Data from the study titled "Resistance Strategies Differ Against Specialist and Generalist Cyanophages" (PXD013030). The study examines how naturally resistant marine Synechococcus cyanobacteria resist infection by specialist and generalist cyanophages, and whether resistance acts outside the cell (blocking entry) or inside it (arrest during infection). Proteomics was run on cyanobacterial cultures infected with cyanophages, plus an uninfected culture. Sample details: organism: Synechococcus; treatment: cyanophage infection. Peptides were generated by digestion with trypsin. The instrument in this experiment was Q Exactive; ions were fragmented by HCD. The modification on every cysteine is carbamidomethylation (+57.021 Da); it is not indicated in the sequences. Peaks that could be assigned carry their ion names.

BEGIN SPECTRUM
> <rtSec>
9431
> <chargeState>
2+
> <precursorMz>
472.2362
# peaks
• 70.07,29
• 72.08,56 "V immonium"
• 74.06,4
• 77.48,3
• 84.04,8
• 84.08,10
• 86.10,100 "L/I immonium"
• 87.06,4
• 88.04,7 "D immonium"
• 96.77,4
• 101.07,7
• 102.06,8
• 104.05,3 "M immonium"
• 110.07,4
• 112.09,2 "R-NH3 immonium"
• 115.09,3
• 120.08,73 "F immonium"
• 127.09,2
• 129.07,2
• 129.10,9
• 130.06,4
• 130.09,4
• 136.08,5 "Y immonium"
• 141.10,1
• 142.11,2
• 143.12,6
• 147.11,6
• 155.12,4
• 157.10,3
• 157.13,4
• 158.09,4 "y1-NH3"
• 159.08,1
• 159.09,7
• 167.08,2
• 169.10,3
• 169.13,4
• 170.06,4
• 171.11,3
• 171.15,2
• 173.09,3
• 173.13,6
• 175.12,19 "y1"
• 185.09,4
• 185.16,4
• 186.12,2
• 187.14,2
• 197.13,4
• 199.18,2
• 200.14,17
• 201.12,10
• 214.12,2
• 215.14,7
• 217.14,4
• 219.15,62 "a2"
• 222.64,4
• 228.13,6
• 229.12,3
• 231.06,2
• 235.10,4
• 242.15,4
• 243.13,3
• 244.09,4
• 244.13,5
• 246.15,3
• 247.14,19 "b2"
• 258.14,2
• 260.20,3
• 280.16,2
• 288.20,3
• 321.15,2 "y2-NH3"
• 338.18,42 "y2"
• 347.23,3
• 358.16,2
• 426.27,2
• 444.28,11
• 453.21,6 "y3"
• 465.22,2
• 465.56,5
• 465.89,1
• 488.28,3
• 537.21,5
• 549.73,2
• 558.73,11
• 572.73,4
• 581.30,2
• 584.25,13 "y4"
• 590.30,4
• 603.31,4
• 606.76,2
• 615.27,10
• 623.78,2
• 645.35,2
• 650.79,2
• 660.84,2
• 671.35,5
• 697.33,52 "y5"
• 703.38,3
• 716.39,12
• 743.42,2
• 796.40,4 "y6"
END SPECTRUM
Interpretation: FVLMDYR (0.99)
Precursor mass error: -5.8 ppm
Explained intensity: 55%
Cleavages seen: 6 of 6
Order not fixed by the main ion series: none